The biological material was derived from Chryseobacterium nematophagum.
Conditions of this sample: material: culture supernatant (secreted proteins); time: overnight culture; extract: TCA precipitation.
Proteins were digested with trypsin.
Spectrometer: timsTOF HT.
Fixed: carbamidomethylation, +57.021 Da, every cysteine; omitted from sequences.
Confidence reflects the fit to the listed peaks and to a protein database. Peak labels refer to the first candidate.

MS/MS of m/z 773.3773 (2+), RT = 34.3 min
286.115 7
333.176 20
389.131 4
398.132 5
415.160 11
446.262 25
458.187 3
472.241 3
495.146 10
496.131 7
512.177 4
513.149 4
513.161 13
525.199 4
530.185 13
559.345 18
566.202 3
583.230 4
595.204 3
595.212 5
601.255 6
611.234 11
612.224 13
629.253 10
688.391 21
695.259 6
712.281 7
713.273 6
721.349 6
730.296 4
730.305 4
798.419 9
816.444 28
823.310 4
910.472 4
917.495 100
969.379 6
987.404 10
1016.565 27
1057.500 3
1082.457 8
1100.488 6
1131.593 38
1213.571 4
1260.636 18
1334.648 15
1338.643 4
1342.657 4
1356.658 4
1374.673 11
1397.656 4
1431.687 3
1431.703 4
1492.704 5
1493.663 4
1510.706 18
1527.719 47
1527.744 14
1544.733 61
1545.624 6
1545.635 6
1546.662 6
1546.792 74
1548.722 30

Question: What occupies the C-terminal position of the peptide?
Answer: Lysine (K).

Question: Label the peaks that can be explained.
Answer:
  333.176 y3+ +DAK
  446.262 y4+ +I
  559.345 y5+ +I
  688.391 y6+ +E
  816.444 y7+ +Q
  917.495 y8+ +T
  1016.565 y9+ +V
  1131.593 y10+ +D
  1260.636 y11+ +E
  1374.673 y12+ +N
  1431.703 y13+ +G
  286.115 b3+ +NGN
  415.160 b4+ +E
  530.185 b5+ +D
  629.253 b6+ +V
  730.296 b7+ +T
  987.404 b9+ +QE
  1100.488 b10+ +I
  1213.571 b11+ +I
  1356.658 y12-H2O+
  398.132 b4-NH3+
  512.177 b5-H2O+
  513.161 b5-NH3+
  612.224 b6-NH3+
  713.273 b7-NH3+
  601.255 a6+
  458.187 int(NEDV)
  472.241 int(TQEI)

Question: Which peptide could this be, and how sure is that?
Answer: NGNEDVTQEIIDAK, 99%

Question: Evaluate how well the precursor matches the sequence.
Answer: m/z calculated: 773.3732. Resulting error: +5.3 ppm.

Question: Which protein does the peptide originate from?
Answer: Uncharacterized protein (D1632_06175, A0A3M7LB10), residues 90 to 103.